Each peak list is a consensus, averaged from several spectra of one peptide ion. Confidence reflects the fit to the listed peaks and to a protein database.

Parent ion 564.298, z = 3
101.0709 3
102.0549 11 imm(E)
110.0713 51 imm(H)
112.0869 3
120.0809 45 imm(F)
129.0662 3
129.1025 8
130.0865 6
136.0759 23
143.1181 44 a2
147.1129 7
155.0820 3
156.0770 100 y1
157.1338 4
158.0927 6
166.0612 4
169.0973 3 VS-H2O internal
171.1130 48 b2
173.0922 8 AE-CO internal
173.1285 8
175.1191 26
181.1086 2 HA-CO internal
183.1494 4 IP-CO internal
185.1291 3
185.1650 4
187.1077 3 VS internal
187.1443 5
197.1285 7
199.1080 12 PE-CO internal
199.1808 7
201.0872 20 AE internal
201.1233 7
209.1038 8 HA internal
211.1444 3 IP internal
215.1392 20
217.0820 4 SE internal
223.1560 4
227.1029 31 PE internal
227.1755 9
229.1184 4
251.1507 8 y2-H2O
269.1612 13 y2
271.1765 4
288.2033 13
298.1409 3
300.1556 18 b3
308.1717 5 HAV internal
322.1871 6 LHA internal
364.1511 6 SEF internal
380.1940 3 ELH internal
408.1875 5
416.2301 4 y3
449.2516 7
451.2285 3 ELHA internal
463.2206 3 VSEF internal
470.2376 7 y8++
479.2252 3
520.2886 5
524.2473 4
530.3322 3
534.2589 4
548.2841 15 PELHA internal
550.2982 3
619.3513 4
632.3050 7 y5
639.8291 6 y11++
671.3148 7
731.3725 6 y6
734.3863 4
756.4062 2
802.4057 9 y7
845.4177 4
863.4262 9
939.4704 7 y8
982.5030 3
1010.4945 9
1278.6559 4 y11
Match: VAEIPELHAVSEFIH, 99%
Matched intensity: 66%
Protein: Adenylosuccinate lyase (purB, P0AB89)
Protein positions: 104-118
Stretches of unproven order: V1-A2, P5-L7, S11-E12

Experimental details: Sample species: Escherichia coli. MS/MS fragmentation: HCD.